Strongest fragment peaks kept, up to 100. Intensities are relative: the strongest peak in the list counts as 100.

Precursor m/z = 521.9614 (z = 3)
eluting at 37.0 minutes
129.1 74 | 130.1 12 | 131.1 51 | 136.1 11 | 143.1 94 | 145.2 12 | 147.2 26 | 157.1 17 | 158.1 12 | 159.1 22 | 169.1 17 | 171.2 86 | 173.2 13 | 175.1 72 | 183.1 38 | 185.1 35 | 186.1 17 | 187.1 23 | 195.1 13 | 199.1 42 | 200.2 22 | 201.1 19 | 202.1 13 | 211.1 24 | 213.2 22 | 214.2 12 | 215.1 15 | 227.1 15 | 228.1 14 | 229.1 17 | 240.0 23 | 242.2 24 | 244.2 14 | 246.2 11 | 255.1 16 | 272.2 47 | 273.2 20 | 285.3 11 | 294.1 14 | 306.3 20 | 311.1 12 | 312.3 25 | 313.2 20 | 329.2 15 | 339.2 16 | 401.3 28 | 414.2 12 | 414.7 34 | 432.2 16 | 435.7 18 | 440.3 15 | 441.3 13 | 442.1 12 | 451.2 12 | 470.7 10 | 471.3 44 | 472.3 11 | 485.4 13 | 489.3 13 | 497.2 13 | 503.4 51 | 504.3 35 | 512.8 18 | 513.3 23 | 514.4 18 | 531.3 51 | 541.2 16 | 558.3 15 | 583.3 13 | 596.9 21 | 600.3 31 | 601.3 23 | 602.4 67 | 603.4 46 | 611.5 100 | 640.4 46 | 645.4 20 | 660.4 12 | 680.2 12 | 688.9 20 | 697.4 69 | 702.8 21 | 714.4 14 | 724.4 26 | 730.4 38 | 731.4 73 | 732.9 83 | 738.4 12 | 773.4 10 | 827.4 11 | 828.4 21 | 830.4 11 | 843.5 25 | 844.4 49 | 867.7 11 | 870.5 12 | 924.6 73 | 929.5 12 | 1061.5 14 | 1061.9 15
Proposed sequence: VANSMHGQKPILLR - firm
Molecular formula: C68H118N22O18S | Monoisotopic mass: 1562.8715 Da | Intensity explained: 25% | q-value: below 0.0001 | Protein: AP-1 complex subunit gamma (AB1Y20_000295, A0AB34K4Y2) | Protein positions: 785-798
What each peak is: b2 171.2, y1 175.1, b3 285.3, b5 503.4, y9(2+) 531.3, y10(2+) 596.9, y5 611.5, b6 640.4, b7 or y12(2+) 697.4, y13(2+) 732.9, y7 867.7, y8 924.6

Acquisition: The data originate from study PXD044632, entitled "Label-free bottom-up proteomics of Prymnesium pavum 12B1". Organism(s): Prymnesium parvum. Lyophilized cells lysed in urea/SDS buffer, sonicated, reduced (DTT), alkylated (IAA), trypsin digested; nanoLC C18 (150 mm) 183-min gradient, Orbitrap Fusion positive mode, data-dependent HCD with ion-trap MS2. The sample: strain: 12B1; material: lyophilized cell pellet; extract: tryptic peptides (urea/SDS lysate). Proteolysis was carried out with trypsin. Instrument and fragmentation method: Orbitrap Fusion, HCD. Expect fragment mass errors of up to 0.5 m/z.